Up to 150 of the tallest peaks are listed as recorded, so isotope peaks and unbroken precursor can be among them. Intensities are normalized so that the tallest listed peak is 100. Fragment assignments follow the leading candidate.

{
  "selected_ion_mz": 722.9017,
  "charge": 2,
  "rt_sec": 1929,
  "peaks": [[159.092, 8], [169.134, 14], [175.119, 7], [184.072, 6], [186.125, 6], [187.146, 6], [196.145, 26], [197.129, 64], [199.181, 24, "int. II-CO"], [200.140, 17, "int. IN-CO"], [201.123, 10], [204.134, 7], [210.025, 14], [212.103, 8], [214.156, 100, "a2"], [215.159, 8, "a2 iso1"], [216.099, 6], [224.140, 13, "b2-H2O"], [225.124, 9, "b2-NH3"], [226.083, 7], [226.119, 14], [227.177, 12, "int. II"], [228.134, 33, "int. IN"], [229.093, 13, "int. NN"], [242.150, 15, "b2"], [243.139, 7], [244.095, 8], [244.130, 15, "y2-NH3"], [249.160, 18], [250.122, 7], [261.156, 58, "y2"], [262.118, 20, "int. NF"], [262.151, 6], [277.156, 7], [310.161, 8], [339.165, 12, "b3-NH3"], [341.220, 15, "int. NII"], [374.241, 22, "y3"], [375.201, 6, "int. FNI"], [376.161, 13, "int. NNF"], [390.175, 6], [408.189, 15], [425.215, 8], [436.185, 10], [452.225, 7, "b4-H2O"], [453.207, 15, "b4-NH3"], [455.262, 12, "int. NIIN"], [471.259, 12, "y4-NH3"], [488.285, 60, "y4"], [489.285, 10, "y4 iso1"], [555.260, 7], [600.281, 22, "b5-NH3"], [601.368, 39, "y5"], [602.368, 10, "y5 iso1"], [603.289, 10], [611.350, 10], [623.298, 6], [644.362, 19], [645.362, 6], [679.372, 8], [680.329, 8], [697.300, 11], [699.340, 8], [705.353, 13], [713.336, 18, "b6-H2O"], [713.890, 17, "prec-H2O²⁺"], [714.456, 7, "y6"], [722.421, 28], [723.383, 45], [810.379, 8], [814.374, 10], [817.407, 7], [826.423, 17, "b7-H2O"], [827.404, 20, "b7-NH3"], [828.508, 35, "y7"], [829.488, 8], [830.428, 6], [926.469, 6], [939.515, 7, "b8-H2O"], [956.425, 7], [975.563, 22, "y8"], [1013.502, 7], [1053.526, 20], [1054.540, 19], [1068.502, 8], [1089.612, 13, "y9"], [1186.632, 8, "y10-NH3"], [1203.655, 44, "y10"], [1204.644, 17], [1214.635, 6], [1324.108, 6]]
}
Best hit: QINNFNIININK
Confidence: 99%
Competing matches: n/a
PTMs: none | Theoretical neutral mass: 1443.7834 Da | Precursor mass error: +3.8 ppm | Share of listed intensity explained: 56% | Precursor neutral mass: 1443.789 Da

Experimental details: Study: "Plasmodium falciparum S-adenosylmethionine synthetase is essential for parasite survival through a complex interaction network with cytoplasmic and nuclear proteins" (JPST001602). The sample: organism: Plasmodium falciparum; strain: NF54; extract: streptavidin pull-down of biotinylated proteins; method: nanoLC-MS/MS Orbitrap Exploris 480 DDA positive mode. Proteolysis: trypsin. Ions fragmented via HCD.